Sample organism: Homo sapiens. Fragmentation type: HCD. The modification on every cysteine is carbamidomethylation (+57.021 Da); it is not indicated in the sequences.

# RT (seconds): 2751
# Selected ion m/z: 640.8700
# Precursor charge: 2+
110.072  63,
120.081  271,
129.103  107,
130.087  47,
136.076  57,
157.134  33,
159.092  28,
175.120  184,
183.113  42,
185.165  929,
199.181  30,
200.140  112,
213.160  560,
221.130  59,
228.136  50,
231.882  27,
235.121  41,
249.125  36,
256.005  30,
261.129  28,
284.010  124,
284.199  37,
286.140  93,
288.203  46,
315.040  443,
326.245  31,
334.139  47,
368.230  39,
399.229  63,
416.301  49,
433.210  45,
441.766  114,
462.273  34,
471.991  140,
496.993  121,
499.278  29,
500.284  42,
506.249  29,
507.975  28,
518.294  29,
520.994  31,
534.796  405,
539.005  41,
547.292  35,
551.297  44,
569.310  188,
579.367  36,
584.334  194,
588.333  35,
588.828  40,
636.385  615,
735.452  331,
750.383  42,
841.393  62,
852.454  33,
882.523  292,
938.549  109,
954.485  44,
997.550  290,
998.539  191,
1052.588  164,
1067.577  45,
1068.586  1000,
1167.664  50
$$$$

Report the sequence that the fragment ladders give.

A precursor at m/z 640.8700 with charge 2+ means a neutral mass of 1279.725 Da.

y series (read from the C-terminus; start 19.018, water plus a proton):
y1 175.120: +156.102 = R
y2 288.203: +113.083 = L/I
y3 416.301: +128.098 = K
y4 579.367: +163.066 = Y
y5 636.385: +57.018 = G
y6 735.452: +99.067 = V
y7 882.523: +147.071 = F
y8 997.550: +115.027 = D
y9 1068.586: +71.036 = A
y10 1167.664: +99.078 = V
Remaining mass between the last y ion and MH+: 113.07 = L/I

b series, reading in from the N-terminus, initial value a proton (1.007):
b2 213.160: +212.153 = a gap consistent with L/I + V
b3 284.199: +71.039 = A
b4 399.229: +115.030 = D

With a calculated mass of 1279.729 Da, LVADFVGYKLR is the matched peptide. Telling L from I takes more than these masses.

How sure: firm, 99%
Peak labels: 120.081 = Imm-F, 136.076 = Imm-Y, 175.120 = y1, 185.165 = a2, 213.160 = b2, 284.199 = b3, 286.140 = int(VAD), 288.203 = y2, 334.139 = int(ADF), 368.230 = y6^2+, 399.229 = b4, 416.301 = y3, 433.210 = int(VADF), 441.766 = y7^2+, 462.273 = int(GYKL), 499.278 = y8^2+, 534.796 = y9^2+, 579.367 = y4, 584.334 = y10^2+, 636.385 = y5, 735.452 = y6, 882.523 = y7, 997.550 = y8, 1068.586 = y9, 1167.664 = y10